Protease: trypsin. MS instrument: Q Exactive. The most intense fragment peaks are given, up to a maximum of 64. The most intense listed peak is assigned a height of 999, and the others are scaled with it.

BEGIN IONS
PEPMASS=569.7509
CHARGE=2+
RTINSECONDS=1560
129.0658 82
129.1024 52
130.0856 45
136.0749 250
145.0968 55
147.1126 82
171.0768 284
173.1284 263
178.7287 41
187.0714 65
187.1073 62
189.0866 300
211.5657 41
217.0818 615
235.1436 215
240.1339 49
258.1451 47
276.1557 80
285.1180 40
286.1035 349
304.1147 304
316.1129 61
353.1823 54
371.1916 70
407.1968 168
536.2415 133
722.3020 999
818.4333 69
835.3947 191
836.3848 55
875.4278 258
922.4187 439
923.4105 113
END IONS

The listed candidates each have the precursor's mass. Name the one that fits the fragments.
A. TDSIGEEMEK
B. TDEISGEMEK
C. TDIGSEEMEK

A - TDSIGEEMEK.

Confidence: confident
Labelled peaks: 129.1024 y1-H2O, 130.0856 y1-NH3, 147.1126 y1, 187.0714 int. GE, 189.0866 a2, 217.0818 b2, 258.1451 y2-H2O, 276.1557 y2, 286.1035 b3-H2O, 304.1147 b3, 316.1129 int. GEE, 407.1968 y3, 536.2415 y4, 722.3020 y6, 835.3947 y7, 922.4187 y8